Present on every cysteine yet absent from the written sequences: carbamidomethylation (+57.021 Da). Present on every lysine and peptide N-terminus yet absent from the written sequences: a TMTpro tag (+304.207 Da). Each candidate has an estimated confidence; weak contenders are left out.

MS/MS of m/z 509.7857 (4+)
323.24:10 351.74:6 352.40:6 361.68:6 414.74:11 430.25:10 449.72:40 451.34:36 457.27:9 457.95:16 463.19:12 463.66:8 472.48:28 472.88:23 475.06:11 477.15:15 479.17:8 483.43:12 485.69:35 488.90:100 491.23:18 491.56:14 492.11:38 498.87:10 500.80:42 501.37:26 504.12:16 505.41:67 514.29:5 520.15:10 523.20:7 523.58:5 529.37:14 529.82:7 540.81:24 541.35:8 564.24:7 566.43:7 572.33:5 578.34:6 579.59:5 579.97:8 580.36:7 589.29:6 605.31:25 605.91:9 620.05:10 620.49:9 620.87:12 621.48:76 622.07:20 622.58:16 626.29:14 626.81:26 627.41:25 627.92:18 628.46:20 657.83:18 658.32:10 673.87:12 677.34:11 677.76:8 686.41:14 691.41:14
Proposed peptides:
1. REVEQACHTGLK, probability 85%
Mods: only the fixed ones | Chemical formula: C74[13C]14H148N22[15N]4O26S | Precursor mass error: +0.3 ppm | Matched intensity: 18% | Bonds covered: 4 of 11 | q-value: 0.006 | Organism: Streptomyces formicae | Measured neutral mass: 2035.114 Da
Annotated peaks:
323.24 10 ?
351.74 6 ?
352.40 6 ?
361.68 6 ?
414.74 11 ?
430.25 10 ?
449.72 40 ?
451.34 36 y1
457.27 9 ?
457.95 16 ?
463.19 12 ?
463.66 8 ?
472.48 28 ?
472.88 23 ?
475.06 11 ?
477.15 15 ?
479.17 8 ?
483.43 12 ?
485.69 35 ?
488.90 100 ?
491.23 18 ?
491.56 14 ?
492.11 38 ?
498.87 10 ?
500.80 42 ?
501.37 26 ?
504.12 16 ?
505.41 67 prec-H2O++++
514.29 5 ?
520.15 10 ?
523.20 7 ?
523.58 5 ?
529.37 14 ?
529.82 7 ?
540.81 24 ?
541.35 8 ?
564.24 7 ?
566.43 7 ?
572.33 5 b2-H2O
578.34 6 ?
579.59 5 ?
579.97 8 ?
580.36 7 ?
589.29 6 b7++
605.31 25 ?
605.91 9 ?
620.05 10 ?
620.49 9 ?
620.87 12 ?
621.48 76 y3
622.07 20 ?
622.58 16 ?
626.29 14 ?
626.81 26 ?
627.41 25 ?
627.92 18 ?
628.46 20 ?
657.83 18 b8++
658.32 10 ?
673.87 12 ?
677.34 11 ?
677.76 8 ?
686.41 14 ?
691.41 14 ?

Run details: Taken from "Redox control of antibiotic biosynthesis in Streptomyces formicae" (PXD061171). Taxon: Streptomyces formicae. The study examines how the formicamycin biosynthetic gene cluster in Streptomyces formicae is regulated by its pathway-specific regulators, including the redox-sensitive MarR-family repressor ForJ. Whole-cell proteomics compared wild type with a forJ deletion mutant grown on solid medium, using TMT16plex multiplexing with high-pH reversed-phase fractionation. Sample details: material: whole-cell biomass; medium: SFM agar; time: 5 days growth. The protein sample was treated with trypsin for digestion. Run on Orbitrap Eclipse, fragmented with CID. MS2 resolution: low (0.5 m/z tolerance).